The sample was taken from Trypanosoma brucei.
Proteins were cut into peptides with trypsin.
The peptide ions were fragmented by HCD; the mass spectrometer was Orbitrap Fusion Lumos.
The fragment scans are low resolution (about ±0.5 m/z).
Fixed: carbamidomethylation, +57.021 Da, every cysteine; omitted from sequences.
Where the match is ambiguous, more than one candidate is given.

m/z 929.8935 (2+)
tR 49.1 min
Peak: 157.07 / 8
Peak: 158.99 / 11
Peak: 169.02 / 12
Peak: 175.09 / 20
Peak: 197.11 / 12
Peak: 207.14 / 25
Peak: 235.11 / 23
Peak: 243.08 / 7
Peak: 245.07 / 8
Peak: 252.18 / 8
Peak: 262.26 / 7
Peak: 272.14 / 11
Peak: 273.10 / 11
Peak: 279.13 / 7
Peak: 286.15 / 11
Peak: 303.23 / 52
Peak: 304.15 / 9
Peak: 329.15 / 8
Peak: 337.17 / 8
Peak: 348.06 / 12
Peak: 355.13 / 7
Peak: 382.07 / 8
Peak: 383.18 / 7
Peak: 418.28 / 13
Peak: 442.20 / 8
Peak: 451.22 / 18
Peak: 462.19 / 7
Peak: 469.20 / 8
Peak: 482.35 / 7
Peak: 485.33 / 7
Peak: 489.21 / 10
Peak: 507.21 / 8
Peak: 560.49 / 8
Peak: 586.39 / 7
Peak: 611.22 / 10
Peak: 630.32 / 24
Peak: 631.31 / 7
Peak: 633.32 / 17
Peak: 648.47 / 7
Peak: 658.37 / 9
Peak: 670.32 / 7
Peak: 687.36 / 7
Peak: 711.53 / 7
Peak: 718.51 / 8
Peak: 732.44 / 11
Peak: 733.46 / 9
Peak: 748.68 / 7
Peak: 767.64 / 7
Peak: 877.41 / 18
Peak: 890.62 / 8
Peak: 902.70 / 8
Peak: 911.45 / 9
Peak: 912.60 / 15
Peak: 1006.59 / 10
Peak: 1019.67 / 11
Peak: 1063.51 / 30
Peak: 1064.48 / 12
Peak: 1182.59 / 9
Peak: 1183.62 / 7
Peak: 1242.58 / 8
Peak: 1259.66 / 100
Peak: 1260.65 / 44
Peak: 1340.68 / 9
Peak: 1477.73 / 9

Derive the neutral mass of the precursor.
First m/z − 1.00728, then × 2: 1857.772 Da.

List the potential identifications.
AYFSMPVGECSPDDQR [very strong]

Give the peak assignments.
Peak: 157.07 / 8 y1-H2O
Peak: 158.99 / 11 unassigned
Peak: 169.02 / 12 unassigned
Peak: 175.09 / 20 y1
Peak: 197.11 / 12 unassigned
Peak: 207.14 / 25 a2
Peak: 235.11 / 23 b2
Peak: 243.08 / 7 unassigned
Peak: 245.07 / 8 unassigned
Peak: 252.18 / 8 unassigned
Peak: 262.26 / 7 unassigned
Peak: 272.14 / 11 unassigned
Peak: 273.10 / 11 unassigned
Peak: 279.13 / 7 unassigned
Peak: 286.15 / 11 y2-NH3
Peak: 303.23 / 52 y2
Peak: 304.15 / 9 unassigned
Peak: 329.15 / 8 unassigned
Peak: 337.17 / 8 unassigned
Peak: 348.06 / 12 unassigned
Peak: 355.13 / 7 unassigned
Peak: 382.07 / 8 unassigned
Peak: 383.18 / 7 unassigned
Peak: 418.28 / 13 y3
Peak: 442.20 / 8 unassigned
Peak: 451.22 / 18 b4-H2O
Peak: 462.19 / 7 unassigned
Peak: 469.20 / 8 b4
Peak: 482.35 / 7 unassigned
Peak: 485.33 / 7 unassigned
Peak: 489.21 / 10 unassigned
Peak: 507.21 / 8 unassigned
Peak: 560.49 / 8 unassigned
Peak: 586.39 / 7 unassigned
Peak: 611.22 / 10 unassigned
Peak: 630.32 / 24 y5
Peak: 631.31 / 7 y5+i
Peak: 633.32 / 17 unassigned
Peak: 648.47 / 7 unassigned
Peak: 658.37 / 9 unassigned
Peak: 670.32 / 7 unassigned
Peak: 687.36 / 7 unassigned
Peak: 711.53 / 7 unassigned
Peak: 718.51 / 8 unassigned
Peak: 732.44 / 11 unassigned
Peak: 733.46 / 9 unassigned
Peak: 748.68 / 7 unassigned
Peak: 767.64 / 7 unassigned
Peak: 877.41 / 18 y7
Peak: 890.62 / 8 unassigned
Peak: 902.70 / 8 unassigned
Peak: 911.45 / 9 unassigned
Peak: 912.60 / 15 unassigned
Peak: 1006.59 / 10 y8
Peak: 1019.67 / 11 unassigned
Peak: 1063.51 / 30 y9
Peak: 1064.48 / 12 y9+i
Peak: 1182.59 / 9 unassigned
Peak: 1183.62 / 7 unassigned
Peak: 1242.58 / 8 y11-NH3
Peak: 1259.66 / 100 y11
Peak: 1260.65 / 44 y11+i
Peak: 1340.68 / 9 unassigned
Peak: 1477.73 / 9 y13

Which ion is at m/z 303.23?
Ion: y2. m/z: 303.23. Corresponds to the last 2 residues (QR), charge 1+.